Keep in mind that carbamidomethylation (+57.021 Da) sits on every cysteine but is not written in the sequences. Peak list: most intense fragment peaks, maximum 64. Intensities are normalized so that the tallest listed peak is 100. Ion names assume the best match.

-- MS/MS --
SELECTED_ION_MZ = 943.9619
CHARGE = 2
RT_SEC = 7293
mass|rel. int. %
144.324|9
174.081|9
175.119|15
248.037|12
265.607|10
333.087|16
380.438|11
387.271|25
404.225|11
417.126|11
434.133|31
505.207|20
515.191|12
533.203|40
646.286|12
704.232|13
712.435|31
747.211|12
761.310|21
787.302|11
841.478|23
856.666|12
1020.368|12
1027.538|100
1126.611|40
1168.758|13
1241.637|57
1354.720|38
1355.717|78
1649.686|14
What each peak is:
| m/z | ion |
|---|---|
| 175.119 | y1 |
| 333.087 | GCD internal |
| 387.271 | y3 |
| 434.133 | b4 |
| 505.207 | a5 |
| 515.191 | b5-H2O |
| 533.203 | b5 |
| 646.286 | b6 |
| 712.435 | y6 |
| 761.310 | b7 |
| 841.478 | y7 |
| 1027.538 | y9 |
| 1126.611 | y10 |
| 1241.637 | y11 |
| 1354.720 | y12 |
Candidate sequences:
1) TGCDVIDVGEEPLDVLR, probability 99%
Formula: C79H131N21O30S | Theoretical neutral mass: 1885.9091 Da | Explained intensity: 67% | From protein: N-acylneuraminate cytidylyltransferase (CMAS, A0A671VEP5) | Position in protein: 340-356 | Organism: Sparus aurata

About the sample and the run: Material from Sparus aurata was analysed. The sample was digested using trypsin. What were the spectra measured on? Q Exactive.